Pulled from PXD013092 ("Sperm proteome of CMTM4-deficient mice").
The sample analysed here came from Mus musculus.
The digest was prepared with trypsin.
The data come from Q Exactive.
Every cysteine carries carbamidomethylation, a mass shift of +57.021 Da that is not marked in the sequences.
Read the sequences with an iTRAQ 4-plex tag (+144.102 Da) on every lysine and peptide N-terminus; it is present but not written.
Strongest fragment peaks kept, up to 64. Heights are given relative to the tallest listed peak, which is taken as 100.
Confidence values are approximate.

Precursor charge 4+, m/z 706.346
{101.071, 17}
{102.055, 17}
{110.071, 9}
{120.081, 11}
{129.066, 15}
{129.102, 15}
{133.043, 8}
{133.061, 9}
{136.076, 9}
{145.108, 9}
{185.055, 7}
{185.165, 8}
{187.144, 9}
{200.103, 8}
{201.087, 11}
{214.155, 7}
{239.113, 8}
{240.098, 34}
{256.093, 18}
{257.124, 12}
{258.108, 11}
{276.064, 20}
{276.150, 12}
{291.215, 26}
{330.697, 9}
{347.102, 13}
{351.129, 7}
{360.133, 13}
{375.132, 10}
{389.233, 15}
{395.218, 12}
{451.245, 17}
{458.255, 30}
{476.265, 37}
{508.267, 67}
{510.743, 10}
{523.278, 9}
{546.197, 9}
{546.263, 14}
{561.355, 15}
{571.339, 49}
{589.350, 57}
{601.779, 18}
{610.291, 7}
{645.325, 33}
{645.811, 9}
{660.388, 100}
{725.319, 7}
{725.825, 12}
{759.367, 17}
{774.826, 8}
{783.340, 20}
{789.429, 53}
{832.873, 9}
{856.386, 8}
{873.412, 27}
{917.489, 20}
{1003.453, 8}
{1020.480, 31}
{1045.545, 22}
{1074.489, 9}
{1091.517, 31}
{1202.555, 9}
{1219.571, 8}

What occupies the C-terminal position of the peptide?
K, lysine.

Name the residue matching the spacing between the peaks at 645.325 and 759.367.
Here the gap is 114.042, a match for asparagine (N) with its residue mass of 114.043.

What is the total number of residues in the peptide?
22 residues in total.

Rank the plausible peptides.
  MLSLAEQQLVDCAQAFNNHGCK (confident, 99%)

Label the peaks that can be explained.
101.071 [imm Q], 102.055 [imm E], 110.071 [imm H], 120.081 [imm F], 133.043 [imm C(cam)], 145.108 [intact tag], 200.103 [int. AQ], 201.087 [int. AE], 240.098 [int. EQ-H2O], 257.124 [int. QQ], 258.108 [int. EQ], 276.064 [int. DC], 276.150 [b1], 291.215 [y1], 347.102 [int. DCA], 360.133 [int. CAQ], 375.132 [int. VDC], 389.233 [b2], 451.245 [y2], 458.255 [b3-H2O], 476.265 [b3], 508.267 [y3], 510.743 [y7^2], 546.263 [y8^2], 561.355 [a4], 571.339 [b4-H2O], 589.350 [b4], 601.779 [y9-NH3^2], 610.291 [y9^2], 645.325 [y4], 645.811 [y10^2], 660.388 [b5], 725.825 [y11^2], 759.367 [y5], 774.826 [y12-NH3^2], 783.340 [y12^2], 789.429 [b6], 832.873 [y13^2], 856.386 [y6-NH3], 873.412 [y6], 917.489 [b7], 1003.453 [y7-NH3], 1020.480 [y7], 1045.545 [b8], 1074.489 [y8-NH3], 1091.517 [y8], 1202.555 [y9-NH3], 1219.571 [y9]

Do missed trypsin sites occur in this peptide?
Zero missed sites.

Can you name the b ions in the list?
b1, b2, b3, b4, b5, b6, b7 and b8.